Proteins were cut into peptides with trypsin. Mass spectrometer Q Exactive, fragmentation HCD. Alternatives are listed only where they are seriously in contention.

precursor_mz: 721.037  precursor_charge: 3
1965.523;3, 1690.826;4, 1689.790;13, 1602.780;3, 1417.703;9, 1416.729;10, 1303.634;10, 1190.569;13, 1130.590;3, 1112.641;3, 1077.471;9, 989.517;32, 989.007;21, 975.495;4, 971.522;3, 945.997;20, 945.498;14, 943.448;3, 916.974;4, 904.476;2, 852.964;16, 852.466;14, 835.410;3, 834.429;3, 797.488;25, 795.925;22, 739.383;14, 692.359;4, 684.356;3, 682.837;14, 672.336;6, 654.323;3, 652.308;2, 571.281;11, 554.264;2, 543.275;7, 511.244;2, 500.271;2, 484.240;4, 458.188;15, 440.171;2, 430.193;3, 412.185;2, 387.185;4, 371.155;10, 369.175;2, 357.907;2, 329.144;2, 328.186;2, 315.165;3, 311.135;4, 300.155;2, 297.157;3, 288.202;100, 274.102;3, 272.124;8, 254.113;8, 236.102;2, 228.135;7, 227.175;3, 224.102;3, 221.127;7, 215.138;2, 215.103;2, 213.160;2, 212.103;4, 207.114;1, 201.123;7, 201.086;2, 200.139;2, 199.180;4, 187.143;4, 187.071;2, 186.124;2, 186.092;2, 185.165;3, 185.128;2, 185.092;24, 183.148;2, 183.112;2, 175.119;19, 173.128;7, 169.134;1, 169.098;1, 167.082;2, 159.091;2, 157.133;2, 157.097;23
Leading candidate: SPSGEIILGGETQRFWDLR [0.99]
Formula: C96H149N27O30; Monoisotopic mass: 2160.0964 Da
Interpreted peaks: y2 (288.202), y17 2+ isotope (989.517), b2 (185.092), a2 (157.097), y13 2+ (795.925), y17 2+ (989.007), y16 2+ isotope (945.997), y1 (175.119), y14 2+ isotope (852.964), b5 (458.188), y12 2+ (739.383), y16 2+ (945.498), y14 2+ (852.466), y11 2+ (682.837), b6 (571.281), int PSGE (371.155), b3 (272.124), b3-H2O (254.113), a6 (543.275), int LGG (228.135), int PSGEI (484.240), y15 2+ (916.974), int SGEI (387.185), b4-H2O (311.135), int II-CO (199.180), a5 (430.193), b7 (684.356), int II (227.175), y10 2+ (654.323), int SGE (274.102), imm(W) (159.091), int GE (187.071), b4 (329.144), b5-H2O (440.171), int GEI (300.155), b2-H2O (167.082)